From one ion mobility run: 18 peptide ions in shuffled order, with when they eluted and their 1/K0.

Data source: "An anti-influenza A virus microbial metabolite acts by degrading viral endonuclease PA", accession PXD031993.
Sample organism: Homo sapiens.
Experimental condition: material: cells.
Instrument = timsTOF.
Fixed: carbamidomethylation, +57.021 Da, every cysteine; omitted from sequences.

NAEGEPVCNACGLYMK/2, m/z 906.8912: 37.2 min, 1/K0 1.088
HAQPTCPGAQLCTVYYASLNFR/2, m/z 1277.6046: 65.0 min, 1/K0 1.322
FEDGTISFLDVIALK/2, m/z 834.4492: 88.5 min, 1/K0 1.063
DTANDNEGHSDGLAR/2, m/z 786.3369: 8.1 min, 1/K0 1.024
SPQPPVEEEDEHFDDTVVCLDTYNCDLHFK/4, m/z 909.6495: 64.9 min, 1/K0 1.076
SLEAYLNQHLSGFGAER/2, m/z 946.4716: 60.8 min, 1/K0 1.186
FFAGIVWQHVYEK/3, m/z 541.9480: 64.6 min, 1/K0 0.781
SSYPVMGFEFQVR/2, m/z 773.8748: 70.3 min, 1/K0 1.022
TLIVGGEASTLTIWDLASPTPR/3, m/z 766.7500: 85.0 min, 1/K0 1.020
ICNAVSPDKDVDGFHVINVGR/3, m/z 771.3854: 46.2 min, 1/K0 1.018
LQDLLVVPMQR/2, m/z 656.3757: 63.7 min, 1/K0 0.943
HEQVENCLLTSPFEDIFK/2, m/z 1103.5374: 79.7 min, 1/K0 1.241
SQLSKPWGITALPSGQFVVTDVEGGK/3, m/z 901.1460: 72.9 min, 1/K0 0.981
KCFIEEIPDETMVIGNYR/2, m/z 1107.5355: 67.3 min, 1/K0 1.227
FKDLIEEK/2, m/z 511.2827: 23.7 min, 1/K0 0.883
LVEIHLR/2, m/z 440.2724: 31.1 min, 1/K0 0.834
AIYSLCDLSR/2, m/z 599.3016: 48.4 min, 1/K0 0.923
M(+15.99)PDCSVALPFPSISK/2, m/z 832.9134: 65.3 min, 1/K0 1.081